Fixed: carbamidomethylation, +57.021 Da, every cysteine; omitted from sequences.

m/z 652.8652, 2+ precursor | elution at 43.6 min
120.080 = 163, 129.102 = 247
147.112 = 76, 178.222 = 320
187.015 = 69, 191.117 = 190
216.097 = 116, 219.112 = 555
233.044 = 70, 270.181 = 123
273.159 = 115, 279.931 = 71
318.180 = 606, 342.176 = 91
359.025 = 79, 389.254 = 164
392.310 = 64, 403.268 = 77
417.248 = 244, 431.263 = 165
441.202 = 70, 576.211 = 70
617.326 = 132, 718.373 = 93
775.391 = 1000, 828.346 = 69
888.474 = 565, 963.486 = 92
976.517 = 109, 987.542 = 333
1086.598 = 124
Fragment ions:
147.112	y1+
617.326	y7+
718.373	y8+
775.391	y9+
888.474	y10+
987.542	y11+
219.112	b2+
318.180	b3+
417.248	b4+
129.102	y1-H2O+
191.117	a2+
389.254	a4+
216.097	internal GTG
270.181	internal AVV
120.080	F immonium
Candidate: FAVVIGTGLGGGEK (prob. 99%)
Modified residues: none
Formula: C59H97N15O18
Monoisotopic mass: 1303.7136 Da
From protein: 3-oxoacyl-(Acyl-carrier-protein) synthase 1 KasA (kasA, I7FPP0)
Protein positions: 108-121
Species: Mycolicibacterium smegmatis
Precursor neutral mass: 1303.716 Da
Order taken from the database: F1-A2, G8-E13

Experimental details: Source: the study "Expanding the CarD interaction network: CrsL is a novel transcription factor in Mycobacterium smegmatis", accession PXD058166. The biological material was derived from Mycolicibacterium smegmatis. Experimental condition: material: cells; genotype: wild type (untagged); time: stationary phase (24 h); medium: Middlebrook 7H9 with 0.2% glycerol and 0.05% Tween 80; extract: anti-FLAG immunoprecipitation eluate. The protein sample was treated with trypsin for digestion. MS/MS on Orbitrap Fusion Lumos, fragmentation by HCD.